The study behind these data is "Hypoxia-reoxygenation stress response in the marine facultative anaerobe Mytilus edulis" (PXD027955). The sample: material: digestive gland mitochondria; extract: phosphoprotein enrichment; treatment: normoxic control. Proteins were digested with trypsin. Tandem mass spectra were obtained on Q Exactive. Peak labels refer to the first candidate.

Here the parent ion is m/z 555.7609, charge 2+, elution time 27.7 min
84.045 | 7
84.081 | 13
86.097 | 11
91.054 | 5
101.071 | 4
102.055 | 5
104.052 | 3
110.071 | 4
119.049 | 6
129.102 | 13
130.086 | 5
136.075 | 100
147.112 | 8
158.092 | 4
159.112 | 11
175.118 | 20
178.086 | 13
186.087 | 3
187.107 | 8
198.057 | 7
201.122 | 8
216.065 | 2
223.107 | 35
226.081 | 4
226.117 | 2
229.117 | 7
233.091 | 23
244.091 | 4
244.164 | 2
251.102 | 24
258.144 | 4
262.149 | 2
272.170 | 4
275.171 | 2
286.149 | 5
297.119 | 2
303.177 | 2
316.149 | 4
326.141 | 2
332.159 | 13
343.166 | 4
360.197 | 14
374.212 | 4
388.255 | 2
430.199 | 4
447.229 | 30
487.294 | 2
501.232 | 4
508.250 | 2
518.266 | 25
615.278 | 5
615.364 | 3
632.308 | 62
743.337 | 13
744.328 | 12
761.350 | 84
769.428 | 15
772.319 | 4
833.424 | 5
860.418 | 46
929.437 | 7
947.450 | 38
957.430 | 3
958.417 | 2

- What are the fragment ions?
  175.118	y1
303.177	y2
360.197	y3
447.229	y4
518.266	y5
632.308	y6
761.350	y7
860.418	y8
947.450	y9
251.102	b2
158.092	y1-NH3
286.149	y2-NH3
430.199	y4-NH3
615.278	y6-NH3
743.337	y7-H2O
744.328	y7-NH3
929.437	y9-H2O
233.091	b2-H2O
332.159	b3-H2O
223.107	a2
159.112	internal-SV-CO
186.087	internal-NA
187.107	internal-SV
201.122	internal-VE-CO
226.081	internal-EN-H2O
229.117	internal-VE
244.091	internal-EN
316.149	internal-SVE
84.045	immonium E-H2O
101.071	immonium Q
102.055	immonium E
136.075	immonium Y

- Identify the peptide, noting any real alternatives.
  YSVENASGQR (99%)

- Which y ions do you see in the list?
  y1, y2, y3, y4, y5, y6, y7, y8 and y9.

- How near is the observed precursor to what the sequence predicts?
  The mass error is -2.6 ppm, as the calculated m/z is 555.7624.

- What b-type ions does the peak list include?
  b2.